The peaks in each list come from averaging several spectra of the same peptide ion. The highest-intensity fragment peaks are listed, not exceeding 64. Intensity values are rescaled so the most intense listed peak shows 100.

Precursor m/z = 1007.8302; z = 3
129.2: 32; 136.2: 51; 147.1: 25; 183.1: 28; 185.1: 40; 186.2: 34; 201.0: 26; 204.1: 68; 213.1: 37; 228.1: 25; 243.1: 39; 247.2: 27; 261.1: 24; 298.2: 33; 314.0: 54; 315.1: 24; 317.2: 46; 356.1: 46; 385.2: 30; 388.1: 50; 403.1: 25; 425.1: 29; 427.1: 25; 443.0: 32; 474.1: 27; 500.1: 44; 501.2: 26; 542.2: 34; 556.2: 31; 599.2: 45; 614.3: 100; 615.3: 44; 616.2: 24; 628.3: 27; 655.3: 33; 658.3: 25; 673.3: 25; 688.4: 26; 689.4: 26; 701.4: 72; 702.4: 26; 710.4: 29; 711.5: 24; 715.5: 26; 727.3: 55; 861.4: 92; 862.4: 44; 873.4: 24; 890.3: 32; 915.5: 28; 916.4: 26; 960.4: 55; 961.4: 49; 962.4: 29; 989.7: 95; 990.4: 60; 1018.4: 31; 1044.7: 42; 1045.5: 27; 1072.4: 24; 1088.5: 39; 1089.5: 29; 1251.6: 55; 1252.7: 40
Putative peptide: LELAEVFLQ(+0.98)PDTGEVQYQVC(+57.02)SPEALGK (60%) / LELAEVFLQPDTGEVQ(+0.98)YQVC(+57.02)SPEALGK (20%) / LELAEVFLQPDTGEVQYQ(+0.98)VC(+57.02)SPEALGK (15%)
The site of the modification is ambiguous.
Fragment annotation (best match): imm(Y) (136.2); y1 (147.1); y2 (204.1); b2 (243.1); y3 (317.2); b3 (356.1); y4 (388.1); b4 (427.1); b5 (556.2); y6 (614.3); y6 isotope (615.3); b6 (655.3); y7 (701.4); y7 isotope (702.4); y8 (861.4); y8 isotope (862.4); b8 (915.5); y9 (960.4); y18^2 (989.7); y10 (1088.5); y10 isotope (1089.5); y11 (1251.6); y11 isotope (1252.7)

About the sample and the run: This sample is of Zea mays origin. The fragmentation method was HCD. Fragment m/z values are accurate only to about 0.5.